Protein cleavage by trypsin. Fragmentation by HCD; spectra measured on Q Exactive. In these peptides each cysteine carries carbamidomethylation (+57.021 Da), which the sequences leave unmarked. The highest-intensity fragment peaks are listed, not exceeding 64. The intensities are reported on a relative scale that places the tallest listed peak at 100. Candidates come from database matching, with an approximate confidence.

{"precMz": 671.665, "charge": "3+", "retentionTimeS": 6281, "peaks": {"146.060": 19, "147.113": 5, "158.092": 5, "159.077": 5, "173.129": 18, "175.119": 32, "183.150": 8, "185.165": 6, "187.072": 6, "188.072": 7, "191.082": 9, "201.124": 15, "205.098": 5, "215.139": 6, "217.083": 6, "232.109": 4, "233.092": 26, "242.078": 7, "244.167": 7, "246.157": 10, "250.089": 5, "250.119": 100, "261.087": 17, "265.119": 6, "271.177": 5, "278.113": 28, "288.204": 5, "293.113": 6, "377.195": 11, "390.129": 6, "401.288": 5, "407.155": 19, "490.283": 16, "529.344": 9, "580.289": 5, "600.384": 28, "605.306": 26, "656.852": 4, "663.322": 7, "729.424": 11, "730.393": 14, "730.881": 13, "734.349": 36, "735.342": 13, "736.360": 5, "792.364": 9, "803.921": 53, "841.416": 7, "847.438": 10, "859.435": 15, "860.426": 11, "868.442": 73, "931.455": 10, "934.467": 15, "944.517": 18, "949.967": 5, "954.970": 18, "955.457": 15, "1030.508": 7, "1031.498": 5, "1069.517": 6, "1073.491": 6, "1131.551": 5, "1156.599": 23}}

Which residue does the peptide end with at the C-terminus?
Arginine, symbol R.

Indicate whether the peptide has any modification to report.
The answer is no.

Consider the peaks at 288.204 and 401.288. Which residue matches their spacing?
The separation is 113.084, consistent with leucine or isoleucine (L/I) at residue mass 113.084.

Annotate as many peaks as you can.
  175.119 y1 +R
  288.204 y2 +I
  401.288 y3 +L
  529.344 y4 +Q
  600.384 y5 +A
  729.424 y6 +E
  944.517 y8 +NT
  1156.599 y10 +PD
  656.852 y11(2+) +R
  730.393 y12(2+) +F
  803.921 y13(2+) +F
  868.442 y14(2+) +E
  949.967 y15(2+) +Y
  278.113 b2 +NY
  407.155 b3 +E
  158.092 y1-NH3
  271.177 y2-NH3
  859.435 y14-H2O(2+)
  261.087 b2-NH3
  390.129 b3-NH3
  250.119 a2
  265.119 int. YE-CO
  293.113 int. YE
  580.289 int. EFFR

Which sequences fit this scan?
NYEFFRPDNTEAQLIR
Estimated probability: 99%